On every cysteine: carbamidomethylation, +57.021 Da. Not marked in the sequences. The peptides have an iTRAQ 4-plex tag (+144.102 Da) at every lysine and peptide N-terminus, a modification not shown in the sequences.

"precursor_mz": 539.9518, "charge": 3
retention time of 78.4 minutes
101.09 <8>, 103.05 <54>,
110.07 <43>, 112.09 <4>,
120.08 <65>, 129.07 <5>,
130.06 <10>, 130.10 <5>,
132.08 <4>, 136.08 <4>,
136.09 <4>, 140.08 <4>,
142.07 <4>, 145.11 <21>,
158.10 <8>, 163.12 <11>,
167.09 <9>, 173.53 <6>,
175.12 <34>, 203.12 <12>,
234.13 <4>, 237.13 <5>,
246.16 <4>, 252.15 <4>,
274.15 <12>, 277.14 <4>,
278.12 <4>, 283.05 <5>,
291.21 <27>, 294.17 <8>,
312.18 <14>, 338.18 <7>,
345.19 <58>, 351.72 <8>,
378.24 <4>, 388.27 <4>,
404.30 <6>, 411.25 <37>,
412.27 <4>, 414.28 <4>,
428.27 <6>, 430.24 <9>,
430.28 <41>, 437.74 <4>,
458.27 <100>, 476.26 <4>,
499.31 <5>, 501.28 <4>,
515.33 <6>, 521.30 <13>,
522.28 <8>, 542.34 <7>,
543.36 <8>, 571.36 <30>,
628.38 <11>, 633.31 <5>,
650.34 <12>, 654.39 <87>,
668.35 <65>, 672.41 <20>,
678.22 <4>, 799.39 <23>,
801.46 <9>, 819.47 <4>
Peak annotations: 175.12: y1, 312.18: y2, 411.25: y3, 668.35: y5, 799.39: y6, 274.15: b1, 345.19: b2, 458.27: b3, 571.36: b4, 672.41: b5, 819.47: b6, 294.17: y2-H2O, 521.30: y4-H2O, 522.28: y4-NH3, 650.34: y5-H2O, 654.39: b5-H2O, 801.46: b6-H2O, 246.16: a1, 430.28: a3, 543.36: a4, 237.13: internal VH, 110.07: Imm-H, 112.09: Imm-R-NH3, 120.08: Imm-F, 145.11: cleaved tag
Possible peptides:
  EALLTFMEQVHR: high
PTMs: only the fixed ones | Molecular formula: C69[13C]3H116N19[15N]O20S | Theoretical neutral mass: 1616.8466 Da | Error: -8.1 ppm | Share of listed intensity explained: 71% | Bonds covered: 10 of 11 | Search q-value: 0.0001

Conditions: This one is from Homo sapiens. Experimental condition: material: brain vessel tissue; groups in itraq mix: control and three intracranial aneurysm subgroups (pooled). Peptides were generated by digestion with trypsin. Fragment spectra were generated by HCD and measured on LTQ Orbitrap.